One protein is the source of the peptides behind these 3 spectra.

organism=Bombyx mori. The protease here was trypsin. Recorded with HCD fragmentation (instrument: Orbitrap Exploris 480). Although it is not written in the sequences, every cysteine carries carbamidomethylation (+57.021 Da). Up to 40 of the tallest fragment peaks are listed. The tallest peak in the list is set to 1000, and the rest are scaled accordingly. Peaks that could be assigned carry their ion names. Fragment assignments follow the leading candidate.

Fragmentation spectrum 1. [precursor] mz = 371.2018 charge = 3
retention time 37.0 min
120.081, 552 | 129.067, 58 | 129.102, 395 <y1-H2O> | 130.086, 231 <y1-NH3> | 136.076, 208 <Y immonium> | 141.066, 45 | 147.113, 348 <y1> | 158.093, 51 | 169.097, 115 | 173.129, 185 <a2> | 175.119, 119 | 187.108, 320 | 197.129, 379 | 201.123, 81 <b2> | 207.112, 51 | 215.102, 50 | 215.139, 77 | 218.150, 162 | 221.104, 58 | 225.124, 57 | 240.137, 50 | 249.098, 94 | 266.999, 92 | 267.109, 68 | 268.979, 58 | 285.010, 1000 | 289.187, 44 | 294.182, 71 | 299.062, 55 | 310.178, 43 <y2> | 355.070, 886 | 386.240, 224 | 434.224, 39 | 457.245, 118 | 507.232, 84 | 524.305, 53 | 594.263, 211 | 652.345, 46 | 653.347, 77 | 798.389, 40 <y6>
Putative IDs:
1) ISIDHHVYK, 98%

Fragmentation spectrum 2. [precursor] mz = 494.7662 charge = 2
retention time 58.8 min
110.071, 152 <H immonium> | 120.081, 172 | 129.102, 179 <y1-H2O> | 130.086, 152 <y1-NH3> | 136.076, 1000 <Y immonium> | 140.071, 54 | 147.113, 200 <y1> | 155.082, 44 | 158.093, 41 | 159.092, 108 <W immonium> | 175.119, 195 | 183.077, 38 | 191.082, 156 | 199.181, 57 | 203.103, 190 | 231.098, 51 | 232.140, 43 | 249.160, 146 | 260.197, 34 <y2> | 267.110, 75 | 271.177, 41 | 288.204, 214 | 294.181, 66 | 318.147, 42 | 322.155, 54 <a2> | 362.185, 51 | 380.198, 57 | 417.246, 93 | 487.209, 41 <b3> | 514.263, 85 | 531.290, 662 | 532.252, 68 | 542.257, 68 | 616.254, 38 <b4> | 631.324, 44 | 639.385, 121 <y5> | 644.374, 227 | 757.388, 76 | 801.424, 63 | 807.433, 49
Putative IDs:
1) YWHELLK, 99%

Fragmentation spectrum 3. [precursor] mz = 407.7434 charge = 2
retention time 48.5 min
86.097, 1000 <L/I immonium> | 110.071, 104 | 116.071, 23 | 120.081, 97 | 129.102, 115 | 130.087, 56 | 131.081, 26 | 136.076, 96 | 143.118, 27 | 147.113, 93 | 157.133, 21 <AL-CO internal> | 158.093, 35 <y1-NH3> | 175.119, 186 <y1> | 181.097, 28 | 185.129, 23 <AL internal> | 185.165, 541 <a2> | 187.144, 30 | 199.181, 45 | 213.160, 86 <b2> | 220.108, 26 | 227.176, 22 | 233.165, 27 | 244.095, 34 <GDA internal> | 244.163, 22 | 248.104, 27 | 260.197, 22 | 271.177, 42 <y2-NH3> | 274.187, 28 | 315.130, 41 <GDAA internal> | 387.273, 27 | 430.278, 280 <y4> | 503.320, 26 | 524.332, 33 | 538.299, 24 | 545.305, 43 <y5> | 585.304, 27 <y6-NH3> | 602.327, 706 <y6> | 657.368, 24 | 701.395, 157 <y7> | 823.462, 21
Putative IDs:
1) LVGDAALR, 99%

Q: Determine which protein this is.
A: Vitellogenin domain-containing protein (101743290, A0A8R2M810).